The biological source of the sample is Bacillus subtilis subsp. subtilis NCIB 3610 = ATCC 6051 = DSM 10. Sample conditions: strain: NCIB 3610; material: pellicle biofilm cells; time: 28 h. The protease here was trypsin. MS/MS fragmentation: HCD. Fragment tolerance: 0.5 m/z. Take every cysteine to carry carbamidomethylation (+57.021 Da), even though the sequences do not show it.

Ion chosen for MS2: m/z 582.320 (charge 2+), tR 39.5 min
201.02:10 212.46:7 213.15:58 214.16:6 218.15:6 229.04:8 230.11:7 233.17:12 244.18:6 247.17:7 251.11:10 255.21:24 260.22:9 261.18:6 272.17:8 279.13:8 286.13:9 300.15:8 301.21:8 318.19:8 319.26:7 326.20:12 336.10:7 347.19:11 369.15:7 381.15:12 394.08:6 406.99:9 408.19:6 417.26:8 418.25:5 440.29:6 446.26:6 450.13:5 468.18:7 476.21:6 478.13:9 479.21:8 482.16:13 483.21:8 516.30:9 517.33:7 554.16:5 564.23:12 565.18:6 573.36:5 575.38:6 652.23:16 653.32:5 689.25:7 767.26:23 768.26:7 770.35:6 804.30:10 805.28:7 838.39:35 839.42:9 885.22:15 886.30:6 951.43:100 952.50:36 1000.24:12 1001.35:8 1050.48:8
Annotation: 260.22 (y2 +LK), 347.19 (y3 +S), 446.26 (y4 +V), 575.38 (y5 +E), 804.30 (y7 +DN), 951.43 (y8 +F), 476.21 (y8++), 213.15 (b2 +VI), 279.13 (y5-H2O++), 573.36 (prec-H2O++), 952.50 (y8 13C)
Shortlist: {"VIFDNEVSLK": "99%"}
Calculated mass: 1162.6234 Da | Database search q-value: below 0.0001 | Source protein: Putative carboxypeptidase YodJ (yodJ, O34866) | Residues: 159-168 | Residues whose order the peaks leave open: V1-I2, D4-N5, L9-K10